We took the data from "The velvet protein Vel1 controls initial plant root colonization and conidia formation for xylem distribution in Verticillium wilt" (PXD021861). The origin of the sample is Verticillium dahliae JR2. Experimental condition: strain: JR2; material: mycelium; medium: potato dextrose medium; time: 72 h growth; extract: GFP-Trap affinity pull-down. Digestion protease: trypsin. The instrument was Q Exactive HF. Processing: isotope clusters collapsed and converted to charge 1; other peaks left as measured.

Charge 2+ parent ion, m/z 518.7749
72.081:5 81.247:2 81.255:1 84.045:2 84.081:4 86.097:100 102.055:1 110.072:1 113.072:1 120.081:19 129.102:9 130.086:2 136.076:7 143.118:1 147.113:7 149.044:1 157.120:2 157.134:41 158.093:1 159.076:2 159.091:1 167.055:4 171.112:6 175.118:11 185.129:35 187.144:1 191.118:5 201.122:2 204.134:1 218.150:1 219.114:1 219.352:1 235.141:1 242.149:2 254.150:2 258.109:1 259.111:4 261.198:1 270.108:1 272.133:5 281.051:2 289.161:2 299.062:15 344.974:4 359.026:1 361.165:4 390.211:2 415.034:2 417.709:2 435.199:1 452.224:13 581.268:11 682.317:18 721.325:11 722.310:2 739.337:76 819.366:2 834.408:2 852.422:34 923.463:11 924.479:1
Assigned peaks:
175.118  y1 +R
289.161  y2 +N
452.224  y3 +Y
581.268  y4 +E
682.317  y5 +T
739.337  y6 +G
852.422  y7 +I
923.463  y8 +A
185.129  b2 +LA
158.093  y1-NH3
272.133  y2-NH3
435.199  y3-NH3
721.325  y6-H2O
722.310  y6-NH3
361.165  y6-H2O^2+
834.408  y7-H2O
417.709  y7-H2O^2+
157.134  a2
143.118  int. IG-CO
159.076  int. GT
171.112  int. IG
242.149  int. AIG
84.045  E-H2O immonium
86.097  L/I immonium
102.055  E immonium
136.076  Y immonium
Best hit: LAIGTEYNR [0.99]
Modifications: none
Theoretical neutral mass: 1035.5349 Da
Cleavages seen: 8 of 8
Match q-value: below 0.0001